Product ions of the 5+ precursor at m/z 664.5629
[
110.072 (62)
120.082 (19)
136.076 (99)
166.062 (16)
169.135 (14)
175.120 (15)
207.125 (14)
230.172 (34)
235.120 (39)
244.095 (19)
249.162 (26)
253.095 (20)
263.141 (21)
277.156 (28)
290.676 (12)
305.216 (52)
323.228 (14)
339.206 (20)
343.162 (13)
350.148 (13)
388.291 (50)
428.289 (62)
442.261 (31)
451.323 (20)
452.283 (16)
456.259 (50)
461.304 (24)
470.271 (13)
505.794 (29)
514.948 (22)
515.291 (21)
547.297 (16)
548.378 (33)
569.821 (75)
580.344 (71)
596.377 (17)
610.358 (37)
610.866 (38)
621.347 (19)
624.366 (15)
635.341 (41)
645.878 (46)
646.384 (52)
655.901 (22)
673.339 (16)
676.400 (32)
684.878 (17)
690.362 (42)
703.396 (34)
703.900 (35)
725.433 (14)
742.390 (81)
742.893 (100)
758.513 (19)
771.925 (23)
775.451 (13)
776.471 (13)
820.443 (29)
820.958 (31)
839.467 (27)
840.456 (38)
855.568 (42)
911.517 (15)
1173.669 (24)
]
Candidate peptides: {"(tmtpro)-FQPPHVQMVDPVPHDAPK(tmtpro)PPGYTR": 0.99}
Mods: a TMTpro tag on the N-terminus and a TMTpro tag on K18
Elemental formula: C140[13C]14H234N36[15N]4O39S
Monoisotopic mass: 3317.7629 Da
Bond coverage: 15 of 23
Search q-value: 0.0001
Order taken from the database: P3-H5, P11-V12, P17-K18, P19-T23
What each peak is: {"175.120": "y1+", "690.362": "y6+", "610.358": "y8++", "645.878": "y9++", "703.396": "y10++", "771.925": "y11++", "514.948": "y11+++", "820.443": "y12++", "547.297": "y12+++", "452.283": "b1+", "580.344": "b2+", "911.517": "b5+", "456.259": "b5++", "505.794": "b6++", "569.821": "b7++", "635.341": "b8++", "684.878": "b9++", "742.390": "b10++", "840.456": "b12++", "673.339": "y6-NH3+", "207.125": "int. PH-CO", "235.120": "int. PH", "253.095": "int. HD", "350.148": "int. PHD", "110.072": "immonium H", "120.082": "immonium F", "136.076": "immonium Y", "305.216": "intact tag", "646.384": "y9++ 13C", "703.900": "y10++ 13C", "742.893": "b10++ 13C"}

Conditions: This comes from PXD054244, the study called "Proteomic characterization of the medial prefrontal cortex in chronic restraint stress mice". The sample was sourced from Mus musculus. Sample conditions: material: medial prefrontal cortex. The peptides come from proteins digested with trypsin. Spectrometer: Orbitrap Fusion Lumos.